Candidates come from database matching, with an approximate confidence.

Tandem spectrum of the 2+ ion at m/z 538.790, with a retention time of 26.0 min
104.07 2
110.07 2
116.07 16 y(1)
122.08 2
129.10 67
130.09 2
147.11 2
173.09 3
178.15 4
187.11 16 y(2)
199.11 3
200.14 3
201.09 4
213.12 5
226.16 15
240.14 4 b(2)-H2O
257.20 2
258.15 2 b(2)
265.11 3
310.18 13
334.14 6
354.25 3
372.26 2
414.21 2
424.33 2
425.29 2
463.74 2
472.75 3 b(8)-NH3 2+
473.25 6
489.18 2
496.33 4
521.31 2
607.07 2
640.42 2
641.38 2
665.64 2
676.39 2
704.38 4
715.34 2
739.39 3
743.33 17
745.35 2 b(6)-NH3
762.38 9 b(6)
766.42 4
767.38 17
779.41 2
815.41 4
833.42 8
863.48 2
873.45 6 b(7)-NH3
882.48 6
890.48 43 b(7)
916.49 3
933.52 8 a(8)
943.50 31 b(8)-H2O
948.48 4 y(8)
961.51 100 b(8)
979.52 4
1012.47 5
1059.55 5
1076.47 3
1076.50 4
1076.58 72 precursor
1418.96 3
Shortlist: {"KEKDNFKAP": 0.99}
Elemental formula: C48H77N13O15
Calculated mass: 1075.5662 Da
Bond coverage: 5 of 8
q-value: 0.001
Species: Homo sapiens
Neutral mass: 1075.565 Da

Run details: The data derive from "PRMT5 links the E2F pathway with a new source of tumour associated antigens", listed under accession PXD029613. The sample analysed here came from Homo sapiens. No protease was used to prepare these peptides. Spectrometer: Orbitrap Fusion Lumos.